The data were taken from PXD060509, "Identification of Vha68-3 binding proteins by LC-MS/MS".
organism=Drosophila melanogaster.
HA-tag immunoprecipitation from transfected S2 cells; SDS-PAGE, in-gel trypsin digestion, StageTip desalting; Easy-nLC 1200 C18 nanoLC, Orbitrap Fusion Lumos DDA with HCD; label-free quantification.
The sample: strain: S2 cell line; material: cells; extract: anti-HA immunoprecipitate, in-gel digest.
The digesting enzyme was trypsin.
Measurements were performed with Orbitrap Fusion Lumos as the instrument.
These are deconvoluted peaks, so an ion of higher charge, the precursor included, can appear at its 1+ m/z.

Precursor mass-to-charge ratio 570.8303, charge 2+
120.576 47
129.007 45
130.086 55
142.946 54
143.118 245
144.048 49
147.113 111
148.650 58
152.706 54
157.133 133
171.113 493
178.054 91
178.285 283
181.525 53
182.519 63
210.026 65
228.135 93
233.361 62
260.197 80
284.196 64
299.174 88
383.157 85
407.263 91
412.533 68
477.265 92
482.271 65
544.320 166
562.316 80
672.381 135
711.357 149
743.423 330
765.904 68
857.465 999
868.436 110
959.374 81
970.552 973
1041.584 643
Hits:
1. VALNAQHFLK 99%
PTMs: none; Chemical formula: C53H85N15O13; Monoisotopic mass: 1139.6451 Da; Intensity explained: 74%; Bonds covered: 9 of 9; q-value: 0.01; Source protein: rRNA 2'-O-methyltransferase fibrillarin (Fib, Q9W1V3); Species: Drosophila melanogaster; Specificity: one end was not made by the enzyme
Explained peaks: 147.113 [y1]; 260.197 [y2]; 407.263 [y3]; 544.320 [y4]; 672.381 [y5]; 743.423 [y6]; 857.465 [y7]; 970.552 [y8]; 1041.584 [y9]; 171.113 [b2]; 284.196 [b3]; 130.086 [y1-NH3]; 477.265 [y8-NH3^2]; 143.118 [a2]; 562.316 [precursor-NH3^2]; 228.135 [int LN]; 299.174 [int ALN]